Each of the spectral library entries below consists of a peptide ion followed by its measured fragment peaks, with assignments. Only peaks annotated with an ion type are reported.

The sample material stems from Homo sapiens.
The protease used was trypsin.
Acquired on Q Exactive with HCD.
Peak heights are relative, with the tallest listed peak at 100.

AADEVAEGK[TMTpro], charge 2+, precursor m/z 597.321
- 102.055/11 (imm E)
- 115.087/28 (a2)
- 143.082/54 (b2)
- 143.118/6 (internal VA-CO)
- 171.113/13 (internal VA)
- 173.092/6 (internal AE-CO)
- 187.071/17 (internal AD)
- 201.087/11 (internal AE)
- 201.124/11 (internal EV-CO)
- 217.082/22 (internal DE-CO)
- 229.119/10 (internal EV)
- 245.077/99 (internal DE)
- 258.109/83 (b3)
- 298.103/8 (internal ADE-H2O)
- 305.214/9 (tag ion)
- 316.114/27 (internal ADE)
- 326.134/5 (internal DEV-H2O)
- 344.145/29 (internal DEV)
- 357.177/4 (internal VAEG)
- 359.156/24 (a4)
- 369.141/10 (b4-H2O)
- 387.151/42 (b4)
- 415.183/14 (internal ADEV)
- 451.320/26 (y1)
- 458.225/12 (a5)
- 486.220/6 (b5)
- 508.342/97 (y2)
- 619.375/11 (y3-H2O)
- 637.384/58 (y3)
- 708.421/100 (y4)
- 807.491/14 (y5)
Match probability: 99%

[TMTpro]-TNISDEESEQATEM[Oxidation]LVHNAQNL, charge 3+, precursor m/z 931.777
- 101.071/29 (imm Q)
- 102.055/53 (imm E)
- 110.072/64 (imm H)
- 189.087/12 (internal ES-CO)
- 199.071/23 (internal ES-H2O)
- 203.066/12 (internal SD)
- 217.082/34 (internal ES)
- 229.118/23 (y2-NH3)
- 231.098/11 (internal TE)
- 237.135/9 (internal VH)
- 240.097/15 (internal EQ-H2O)
- 241.082/14 (internal EE-H2O)
- 245.077/26 (internal DE)
- 246.145/24 (y2)
- 252.109/31 (internal HN)
- 258.109/9 (internal EQ)
- 259.093/16 (internal EE)
- 305.214/13 (tag ion)
- 323.146/15 (internal HNA)
- 332.108/17 (internal SDE)
- 345.140/11 (internal SEQ)
- 406.262/25 (b1)
- 520.305/98 (b2)
- 605.393/29 (a3)
- 633.388/100 (b3)
- 679.314/14 (y6-NH3)
- 696.343/26 (y6)
- 702.410/10 (b4-H2O)
- 720.421/62 (b4)
- 835.447/100 (b5)
- 936.493/10 (a6)
- 964.490/48 (b6)
- 1065.535/10 (a7)
- 1093.533/55 (b7)
- 1162.556/18 (b8-H2O)
- 1180.562/20 (b8)
- 1309.609/23 (b9)
Match probability: 99%

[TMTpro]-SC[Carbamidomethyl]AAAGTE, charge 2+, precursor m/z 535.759
- 102.055/9 (imm E)
- 115.087/4 (internal AA-CO)
- 141.066/7 (internal GT-H2O)
- 143.082/4 (internal AA)
- 148.060/52 (y1)
- 159.076/17 (internal GT)
- 212.103/3 (internal AGT-H2O)
- 230.113/5 (internal AGT)
- 231.098/20 (y2-H2O)
- 249.108/23 (y2)
- 288.119/45 (y3-H2O)
- 305.214/7 (tag ion)
- 359.156/9 (y4-H2O)
- 364.251/2 (a1)
- 392.246/18 (b1)
- 524.282/8 (a2)
- 552.277/44 (b2)
- 595.319/24 (a3)
- 623.314/100 (b3)
- 666.356/17 (a4)
- 694.351/72 (b4)
- 737.393/4 (a5)
- 765.388/18 (b5)
- 822.409/11 (b6)
Match probability: 99%